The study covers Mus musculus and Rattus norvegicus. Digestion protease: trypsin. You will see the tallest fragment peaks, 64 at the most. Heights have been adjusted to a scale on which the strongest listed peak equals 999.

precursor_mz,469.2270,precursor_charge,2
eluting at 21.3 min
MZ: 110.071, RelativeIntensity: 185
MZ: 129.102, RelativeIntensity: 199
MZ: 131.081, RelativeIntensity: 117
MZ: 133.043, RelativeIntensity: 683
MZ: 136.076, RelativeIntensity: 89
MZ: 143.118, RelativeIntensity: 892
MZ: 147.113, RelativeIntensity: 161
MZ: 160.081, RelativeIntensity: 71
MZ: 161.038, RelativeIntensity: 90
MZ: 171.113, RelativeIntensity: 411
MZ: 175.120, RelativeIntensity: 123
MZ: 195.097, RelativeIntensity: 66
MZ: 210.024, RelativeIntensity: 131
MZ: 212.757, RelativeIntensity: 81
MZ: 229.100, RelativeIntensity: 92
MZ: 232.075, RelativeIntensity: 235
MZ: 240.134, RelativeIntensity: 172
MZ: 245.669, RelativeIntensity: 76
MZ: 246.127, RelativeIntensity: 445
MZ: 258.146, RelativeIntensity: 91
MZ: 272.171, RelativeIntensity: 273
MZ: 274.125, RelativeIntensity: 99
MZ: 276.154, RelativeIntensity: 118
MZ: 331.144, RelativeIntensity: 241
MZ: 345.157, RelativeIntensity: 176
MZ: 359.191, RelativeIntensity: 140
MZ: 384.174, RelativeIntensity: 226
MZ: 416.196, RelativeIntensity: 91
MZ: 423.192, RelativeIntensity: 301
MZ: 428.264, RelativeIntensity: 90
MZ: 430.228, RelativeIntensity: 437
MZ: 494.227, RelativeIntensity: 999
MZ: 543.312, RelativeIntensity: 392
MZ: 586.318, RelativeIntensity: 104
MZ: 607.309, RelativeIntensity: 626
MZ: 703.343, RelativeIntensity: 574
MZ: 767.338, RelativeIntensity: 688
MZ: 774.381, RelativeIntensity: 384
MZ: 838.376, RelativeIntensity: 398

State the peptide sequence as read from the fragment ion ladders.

The precursor ion at m/z 469.2270 carries charge 2+, so its neutral mass is 936.439 Da.

In the y series, reading runs from the C-terminus and begins at water plus a proton (19.018):
y1 147.113: +128.095 = K
y2 276.154: +129.041 = E
y3 423.192: +147.038 = M(+15.99)
y4 494.227: +71.035 = A
y5 607.309: +113.082 = L/I
y6 767.338: +160.029 = C(+57.02)
y7 838.376: +71.038 = A
Step from the last y ion to MH+: 99.07 = V

b ions in order from the N-terminus, measured from a proton (1.007):
b2 171.113: +170.106 = perhaps A + V, or G + L/I (order unknown)
b3 331.144: +160.031 = C(+57.02)

The matched peptide reads VAC(cam)IAM(ox)EK and has a calculated mass of 936.441 Da. Telling L from I takes more than these masses.

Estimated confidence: very high
Ions assigned:
- y(4), 494.227
- a(2), 143.118
- y(6), 767.338
- immonium C(cam), 133.043
- y(5), 607.309
- y(6)-CH4SO, 703.343
- y(4)-CH4SO, 430.228
- b(2), 171.113
- y(7), 838.376
- y(5)-CH4SO, 543.312
- y(7)-CH4SO, 774.381
- y(3), 423.192
- b(3), 331.144
- int. AC(cam), 232.075
- y(6) 2+, 384.174
- y(1)-H2O, 129.102
- int. AC(cam)I, 345.157
- y(1), 147.113
- y(3)-CH4SO, 359.191
- y(2), 276.154
- y(2)-H2O, 258.146
- int. AC(cam)IA, 416.196